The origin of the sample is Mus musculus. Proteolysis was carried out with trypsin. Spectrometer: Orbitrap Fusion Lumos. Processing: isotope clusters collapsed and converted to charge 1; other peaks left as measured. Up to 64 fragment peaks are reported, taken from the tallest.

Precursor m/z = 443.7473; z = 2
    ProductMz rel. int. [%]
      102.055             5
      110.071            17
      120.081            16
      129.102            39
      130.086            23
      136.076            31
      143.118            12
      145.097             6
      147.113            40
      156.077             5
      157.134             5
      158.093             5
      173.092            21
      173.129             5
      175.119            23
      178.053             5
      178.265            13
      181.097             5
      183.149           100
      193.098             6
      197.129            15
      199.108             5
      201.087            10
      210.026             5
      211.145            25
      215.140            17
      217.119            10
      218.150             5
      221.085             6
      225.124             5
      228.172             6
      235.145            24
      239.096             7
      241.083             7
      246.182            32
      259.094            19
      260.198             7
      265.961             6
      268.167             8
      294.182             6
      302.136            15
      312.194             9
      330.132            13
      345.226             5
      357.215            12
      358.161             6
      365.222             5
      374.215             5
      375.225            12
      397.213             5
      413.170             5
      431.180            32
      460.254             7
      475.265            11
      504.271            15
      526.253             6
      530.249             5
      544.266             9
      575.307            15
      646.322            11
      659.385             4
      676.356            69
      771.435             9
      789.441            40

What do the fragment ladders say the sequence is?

The uncharged mass of the precursor at m/z 443.7473 (2+) is 885.480 Da.

Beginning at water plus a proton (19.018), read the y ions from the C-terminus:
y1 147.113: +128.095 = K
y2 246.182: +99.069 = V
y3 375.225: +129.043 = E
y4 504.271: +129.046 = E
y5 575.307: +71.036 = A
y6 676.356: +101.049 = T
y7 789.441: +113.085 = L/I
Final y -> MH+: 97.05 = P

Series: b; read from: N-terminus; start: a proton (1.007):
b2 211.145: +210.138 = tentatively L/I + P, order unknown
b3 312.194: +101.049 = T

The peptide assignment is PLTAEEVK, for which the calculated mass is 885.481 Da. The ladders do not distinguish L from I.

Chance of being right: 0.99
Assignments:
147.113,y1
246.182,y2
375.225,y3
504.271,y4
575.307,y5
676.356,y6
789.441,y7
211.145,b2
312.194,b3
129.102,y1-H2O
130.086,y1-NH3
228.172,y2-H2O
357.215,y3-H2O
771.435,y7-H2O
294.182,b3-H2O
365.222,b4-H2O
183.149,a2
145.097,internal TA-CO
173.092,internal TA
197.129,internal LT-H2O
201.087,internal AE
215.140,internal LT
241.083,internal EE-H2O
259.094,internal EE
302.136,internal TAE
330.132,internal AEE
358.161,internal EEV
431.180,internal TAEE
102.055,imm(E)